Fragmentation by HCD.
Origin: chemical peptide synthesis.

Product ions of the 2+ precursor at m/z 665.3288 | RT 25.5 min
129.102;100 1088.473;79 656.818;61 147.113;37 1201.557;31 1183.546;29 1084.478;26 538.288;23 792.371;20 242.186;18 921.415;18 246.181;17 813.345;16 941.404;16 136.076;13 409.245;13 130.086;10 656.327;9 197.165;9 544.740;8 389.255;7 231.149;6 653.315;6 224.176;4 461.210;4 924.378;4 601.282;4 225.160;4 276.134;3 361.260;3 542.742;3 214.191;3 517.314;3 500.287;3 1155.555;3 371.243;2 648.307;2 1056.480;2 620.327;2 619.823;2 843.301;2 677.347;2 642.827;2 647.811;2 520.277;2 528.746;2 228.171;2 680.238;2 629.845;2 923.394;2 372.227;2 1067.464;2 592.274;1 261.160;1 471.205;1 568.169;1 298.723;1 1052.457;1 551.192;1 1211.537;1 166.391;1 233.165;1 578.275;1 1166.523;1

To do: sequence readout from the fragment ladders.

Since the precursor at m/z 665.3288 has charge 2+, its neutral mass is 1328.643 Da.

Beginning at water plus a proton (19.018), read the y ions from the C-terminus:
y1 147.113: +128.095 = K
y2 246.181: +99.068 = V
y3 409.245: +163.064 = Y
y4 538.288: +129.043 = E
y5 653.315: +115.027 = D
y6 813.345: +160.030 = C(+57.02)
y7 941.404: +128.059 = Q
y8 1088.473: +147.069 = F
y9 1201.557: +113.084 = L/I
From the last y ion to the whole peptide (MH+): 128.09 = K

b ions, from the N-terminus, starting at a proton (1.007):
b2 242.186: +241.179 = a gap that may be K + L/I (this step gives no order)
b3 389.255: +147.069 = F
b4 517.314: +128.059 = Q
b5 677.347: +160.033 = C(+57.02)
b6 792.371: +115.024 = D
b7 921.415: +129.044 = E
b8 1084.478: +163.063 = Y
b9 1183.546: +99.068 = V
Interval from the last b ion to the full peptide (MH+ less H2O): 128.09 = K

The matching peptide is KIFQC(+57.02)DEYVK; 1328.643 Da is its calculated mass. Note that the steps do not separate L from I.

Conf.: 0.99
Matched peaks: 129.102 (y1-H2O), 130.086 (y1-NH3), 136.076 (imm(Y)), 147.113 (y1), 214.191 (a2), 224.176 (b2-H2O), 225.160 (b2-NH3), 228.171 (y2-H2O), 233.165 (internal-IF-CO), 242.186 (b2), 246.181 (y2), 261.160 (internal-IF), 276.134 (internal-FQ), 361.260 (a3), 371.243 (b3-H2O), 372.227 (b3-NH3), 389.255 (b3), 409.245 (y3), 461.210 (b7^2), 471.205 (y7^2), 500.287 (b4-NH3), 517.314 (b4), 520.277 (y4-H2O), 538.288 (y4), 542.742 (b8^2), 544.740 (y8^2), 551.192 (internal-FQC(+57.02)D), 568.169 (internal-C(+57.02)DEY), 592.274 (b9^2), 601.282 (y9^2), 653.315 (y5), 656.327 (prec-H2O^2), 656.818 (prec-NH3^2), 677.347 (b5), 792.371 (b6), 813.345 (y6), 921.415 (b7), 923.394 (y7-H2O), 924.378 (y7-NH3), 941.404 (y7), 1056.480 (a8), 1084.478 (b8), 1088.473 (y8), 1155.555 (a9), 1166.523 (b9-NH3), 1183.546 (b9), 1201.557 (y9)